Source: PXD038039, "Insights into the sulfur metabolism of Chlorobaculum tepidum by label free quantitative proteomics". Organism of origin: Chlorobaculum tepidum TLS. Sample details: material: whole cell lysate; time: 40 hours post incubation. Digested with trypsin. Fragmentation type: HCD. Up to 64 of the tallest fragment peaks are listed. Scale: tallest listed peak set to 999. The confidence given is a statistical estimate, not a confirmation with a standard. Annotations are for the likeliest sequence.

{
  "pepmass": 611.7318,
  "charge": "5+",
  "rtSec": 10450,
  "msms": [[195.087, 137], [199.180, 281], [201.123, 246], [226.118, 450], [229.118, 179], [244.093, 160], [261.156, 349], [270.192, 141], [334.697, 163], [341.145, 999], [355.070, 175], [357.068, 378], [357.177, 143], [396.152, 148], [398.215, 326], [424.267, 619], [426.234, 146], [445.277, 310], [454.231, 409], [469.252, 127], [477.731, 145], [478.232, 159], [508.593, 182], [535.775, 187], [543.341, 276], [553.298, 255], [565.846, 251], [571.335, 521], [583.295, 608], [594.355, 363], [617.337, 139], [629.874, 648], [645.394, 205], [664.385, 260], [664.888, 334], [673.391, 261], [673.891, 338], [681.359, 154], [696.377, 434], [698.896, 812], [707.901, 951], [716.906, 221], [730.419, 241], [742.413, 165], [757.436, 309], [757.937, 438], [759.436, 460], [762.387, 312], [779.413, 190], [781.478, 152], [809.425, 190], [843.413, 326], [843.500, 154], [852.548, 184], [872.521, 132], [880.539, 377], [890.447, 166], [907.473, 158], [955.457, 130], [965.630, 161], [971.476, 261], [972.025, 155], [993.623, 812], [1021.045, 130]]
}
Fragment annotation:
341.145,internal PQD
707.901,b14-H2O²⁺
993.623,b9
629.874,b12²⁺
424.267,b4
583.295,y6
571.335,b5
226.118,internal PQ
757.937,b15-H2O²⁺ isotope
696.377,y7
454.231,internal PQDL
880.539,b8
594.355,b11²⁺
261.156,y3
673.891,b13²⁺ isotope
664.888,b13-H2O²⁺ isotope
398.215,y4
843.413,y8
762.387,y14²⁺
757.436,b15-H2O²⁺
543.341,a5
673.391,b13²⁺
971.476,y9
664.385,b13-H2O²⁺
553.298,internal PQDLV
565.846,b10²⁺
201.123,internal DL-CO
716.906,b14²⁺
779.413,y8-CH4SO
535.775,y10²⁺
852.548,a8
508.593,y14³⁺
229.118,internal DL
334.697,b6²⁺
965.630,a9
244.093,internal QD
478.232,y9-NH3²⁺ isotope
907.473,y9-CH4SO
681.359,internal PQDLVQ
781.478,b7
477.731,y9-NH3²⁺
357.177,internal QDL
270.192,b2
195.087,internal HG
469.252,y5
Proposed peptides:
- RIPGFPIVLHGASSVPQDLVQM[Oxidation]INAHGGK: confident
Elemental formula: C136H220N40O38S
Mass error: -0.2 ppm
Matched intensity: 76%
Backbone bonds with an ion: 21 of 28
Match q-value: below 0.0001
From protein: fructose-bisphosphate aldolase (fbaA, Q8KDJ7)
Species: Chlorobaculum tepidum
Neutral mass: 3053.623 Da
Order not shown by the fragments: R1-I2, P3-G4, P16-L19, G27-K29